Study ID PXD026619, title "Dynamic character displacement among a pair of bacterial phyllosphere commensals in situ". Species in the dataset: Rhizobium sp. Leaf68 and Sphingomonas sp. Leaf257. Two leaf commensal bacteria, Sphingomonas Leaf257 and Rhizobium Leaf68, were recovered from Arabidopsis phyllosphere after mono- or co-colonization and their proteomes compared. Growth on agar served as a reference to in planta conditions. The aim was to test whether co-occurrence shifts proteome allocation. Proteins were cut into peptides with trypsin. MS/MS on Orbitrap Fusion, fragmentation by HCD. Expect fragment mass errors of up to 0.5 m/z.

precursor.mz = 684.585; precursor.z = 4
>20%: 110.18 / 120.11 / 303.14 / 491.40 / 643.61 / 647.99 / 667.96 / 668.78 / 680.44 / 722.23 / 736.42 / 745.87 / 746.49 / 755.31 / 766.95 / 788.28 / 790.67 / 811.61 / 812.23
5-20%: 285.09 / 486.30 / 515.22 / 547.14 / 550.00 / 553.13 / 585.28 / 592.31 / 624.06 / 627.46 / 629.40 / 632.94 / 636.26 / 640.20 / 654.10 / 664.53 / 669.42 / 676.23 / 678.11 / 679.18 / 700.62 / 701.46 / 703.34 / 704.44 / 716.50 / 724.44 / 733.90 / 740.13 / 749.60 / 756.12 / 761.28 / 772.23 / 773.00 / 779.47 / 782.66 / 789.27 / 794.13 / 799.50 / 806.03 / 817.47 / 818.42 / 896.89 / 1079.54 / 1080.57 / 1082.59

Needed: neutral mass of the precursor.
Take the m/z, subtract 1.00728, multiply what remains by 4, and you get 2734.311 Da.

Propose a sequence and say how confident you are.
LRMEVSTFDNAHSFRPM(ox)AGVVAHF - 99%

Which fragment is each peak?
110.18 is imm. H | 120.11 is imm. F | 285.09 is y(2)-H2O | 303.14 is y(2) | 491.40 is y(13)(3+) | 515.22 is y(14)(3+) | 553.13 is y(15)(3+) | 629.40 is y(6) or b(5) | 632.94 is b(11)(2+) | 667.96 is y(12)(2+) | 680.44 is parent-H2O(4+) | 701.46 is b(12)(2+) | 703.34 is y(19)(3+) or b(18)(3+) | 716.50 is b(6) | 722.23 is b(19)(3+) | 736.42 is y(13)(2+) or y(20)(3+) | 755.31 is b(20)(3+) | 772.23 is y(14)(2+) | 788.28 is b(21)(3+) | 799.50 is b(7)-H2O | 812.23 is b(22)(3+) | 817.47 is b(7) | 896.89 is b(15)(2+) | 1079.54 is b(9)

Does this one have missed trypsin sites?
Cleavage was missed after R2, for a total of 1.